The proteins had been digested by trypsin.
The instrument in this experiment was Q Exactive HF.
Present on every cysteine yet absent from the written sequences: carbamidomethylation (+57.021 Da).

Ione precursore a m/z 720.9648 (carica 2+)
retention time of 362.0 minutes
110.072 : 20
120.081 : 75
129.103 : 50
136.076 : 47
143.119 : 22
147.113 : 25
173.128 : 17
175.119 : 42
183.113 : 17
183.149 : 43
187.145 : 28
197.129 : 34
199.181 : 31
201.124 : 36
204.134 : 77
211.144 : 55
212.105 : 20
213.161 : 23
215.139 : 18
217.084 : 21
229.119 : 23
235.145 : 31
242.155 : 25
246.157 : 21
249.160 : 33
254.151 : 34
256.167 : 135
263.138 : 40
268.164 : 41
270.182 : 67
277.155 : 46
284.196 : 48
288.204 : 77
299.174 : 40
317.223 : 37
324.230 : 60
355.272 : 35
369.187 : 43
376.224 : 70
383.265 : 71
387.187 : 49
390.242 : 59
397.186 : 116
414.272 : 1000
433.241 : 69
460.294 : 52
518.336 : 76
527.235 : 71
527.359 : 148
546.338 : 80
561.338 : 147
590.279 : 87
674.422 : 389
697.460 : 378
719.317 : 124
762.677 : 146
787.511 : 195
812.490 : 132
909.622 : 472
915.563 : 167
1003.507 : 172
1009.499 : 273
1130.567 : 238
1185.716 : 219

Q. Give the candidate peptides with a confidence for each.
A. GVVYLLVGLLPLGK - 99%

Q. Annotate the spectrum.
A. y_1 = 147.113, y_2 = 204.134, y_3 = 317.223, y_4 = 414.272, y_5 = 527.359, y_7 = 697.460, y_9 = 909.622, b_3 = 256.167, a_2 = 129.103, PLG internal = 268.164, LVG internal = 270.182, GLL internal = 284.196, LLP internal = 324.230, VYL internal = 376.224, LLVG internal = 383.265, YLL internal = 390.242, imm(Y) = 136.076

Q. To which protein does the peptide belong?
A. COPI associated protein (BN1205_082710, A0A0F7V3K8, Toxoplasma gondii), residues 81 to 94.